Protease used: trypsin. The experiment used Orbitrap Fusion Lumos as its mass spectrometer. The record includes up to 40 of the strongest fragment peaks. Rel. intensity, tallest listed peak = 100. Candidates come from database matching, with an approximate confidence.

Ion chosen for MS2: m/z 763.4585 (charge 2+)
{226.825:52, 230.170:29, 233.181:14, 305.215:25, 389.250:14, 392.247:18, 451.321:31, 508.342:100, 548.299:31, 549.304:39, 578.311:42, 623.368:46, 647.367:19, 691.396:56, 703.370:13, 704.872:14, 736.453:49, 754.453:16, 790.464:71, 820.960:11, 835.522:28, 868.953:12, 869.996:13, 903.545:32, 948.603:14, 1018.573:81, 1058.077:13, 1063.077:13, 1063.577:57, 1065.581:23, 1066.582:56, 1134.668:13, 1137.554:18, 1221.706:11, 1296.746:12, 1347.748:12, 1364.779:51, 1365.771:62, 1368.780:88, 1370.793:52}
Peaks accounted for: 451.321 = y1 +K(tmtpro), 508.342 = y2 +G, 623.368 = y3 +D, 736.453 = y4 +L, 835.522 = y5 +V, 948.603 = y6 +L, 1134.668 = y8 +GE, 392.247 = b1 +(tmtpro)-S, 578.311 = b3 +GE, 691.396 = b4 +L, 790.464 = b5 +V, 903.545 = b6 +L, 1018.573 = b7 +D, 754.453 = parent-H2O^2, 305.215 = whole tag
Likeliest peptide: (tmtpro)-SGELVLDGK(tmtpro)
Match confidence: 99%
Modifications: a TMTpro tag on the N-terminus and a TMTpro tag on K9; Chemical formula: C55[13C]14H118N12[15N]4O21; Theoretical neutral mass: 1524.9009 Da; Share of listed intensity explained: 46%; Bonds covered: 7 of 8; Neutral mass: 1524.902 Da; Order not fixed by the main ion series: G2-E3